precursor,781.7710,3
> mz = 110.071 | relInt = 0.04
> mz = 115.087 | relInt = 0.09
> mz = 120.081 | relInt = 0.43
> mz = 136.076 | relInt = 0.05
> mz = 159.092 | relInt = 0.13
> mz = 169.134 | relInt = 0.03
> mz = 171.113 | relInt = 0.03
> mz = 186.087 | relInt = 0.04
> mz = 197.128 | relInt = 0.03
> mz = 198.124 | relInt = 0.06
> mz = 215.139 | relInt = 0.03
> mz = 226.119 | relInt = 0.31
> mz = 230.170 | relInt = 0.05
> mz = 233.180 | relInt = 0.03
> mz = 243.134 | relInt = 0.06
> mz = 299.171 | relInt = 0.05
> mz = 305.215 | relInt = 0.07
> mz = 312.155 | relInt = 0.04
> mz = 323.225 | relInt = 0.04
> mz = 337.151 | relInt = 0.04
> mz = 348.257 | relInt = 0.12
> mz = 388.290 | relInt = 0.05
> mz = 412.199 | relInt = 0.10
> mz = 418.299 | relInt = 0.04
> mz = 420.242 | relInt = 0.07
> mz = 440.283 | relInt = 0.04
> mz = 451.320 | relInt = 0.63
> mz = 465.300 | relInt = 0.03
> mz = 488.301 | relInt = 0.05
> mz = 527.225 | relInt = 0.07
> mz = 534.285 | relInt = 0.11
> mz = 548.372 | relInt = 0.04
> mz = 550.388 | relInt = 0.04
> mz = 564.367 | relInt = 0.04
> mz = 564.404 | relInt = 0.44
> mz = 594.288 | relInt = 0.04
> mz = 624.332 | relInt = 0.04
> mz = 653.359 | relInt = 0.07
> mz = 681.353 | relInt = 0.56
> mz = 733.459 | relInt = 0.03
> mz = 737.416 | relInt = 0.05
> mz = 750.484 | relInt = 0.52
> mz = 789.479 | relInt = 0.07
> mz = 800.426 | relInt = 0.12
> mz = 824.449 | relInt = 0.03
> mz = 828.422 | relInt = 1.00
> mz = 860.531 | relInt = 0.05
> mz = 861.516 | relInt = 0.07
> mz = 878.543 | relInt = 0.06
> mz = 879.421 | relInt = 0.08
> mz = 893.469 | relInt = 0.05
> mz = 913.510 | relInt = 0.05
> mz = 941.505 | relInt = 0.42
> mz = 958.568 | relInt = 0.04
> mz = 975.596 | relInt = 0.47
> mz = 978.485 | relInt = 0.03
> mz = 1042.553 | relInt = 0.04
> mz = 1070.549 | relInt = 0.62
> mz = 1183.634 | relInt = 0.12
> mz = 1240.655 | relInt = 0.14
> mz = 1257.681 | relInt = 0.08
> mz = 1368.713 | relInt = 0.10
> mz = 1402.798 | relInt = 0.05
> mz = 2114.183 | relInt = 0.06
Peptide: (tmtpro)-DNFFIELGQPQWLK(tmtpro) [99%]
Monoisotopic mass: 2342.2920 Da
Mass error: -0.4 ppm
Explained intensity: 83%
Backbone bonds with an ion: 13 of 13
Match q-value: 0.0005
Source protein: Sodium/calcium exchanger 2 (Slc8a2, P48768)
Organism: Rattus norvegicus
Residues the ladder does not order: none
Interpreted peaks: 828.422 b(4), 451.320 y(1), 1070.549 b(6), 681.353 b(3), 750.484 y(3), 975.596 y(5), 564.404 y(2), 120.081 imm. F, 941.505 b(5), 226.119 QP internal, 1240.655 b(8), 159.092 imm. W, 800.426 a(4), 1183.634 b(7), 534.285 b(2), 1368.713 b(9), 412.199 PQW internal, 305.215 cleaved tag, 861.516 y(4)-NH3, 653.359 a(3), 420.242 b(1), 198.124 QP-CO internal, 243.134 IE internal, 878.543 y(4), 860.531 y(4)-H2O, 488.301 y(5) 2+, 913.510 a(5), 299.171 LGQ internal, 1402.798 y(9), 958.568 y(5)-NH3, 1042.553 a(6), 186.087 GQ internal, 215.139 IE-CO internal, 733.459 y(3)-NH3, 171.113 LG internal

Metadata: Material from Rattus norvegicus was analysed. Sample conditions: material: hippocampus; time: aged (70 weeks old at start); tmt mix: ethanol gavage and water gavage rats; fraction: 13. The digestion used trypsin. Instrument for these spectra: Q Exactive HF.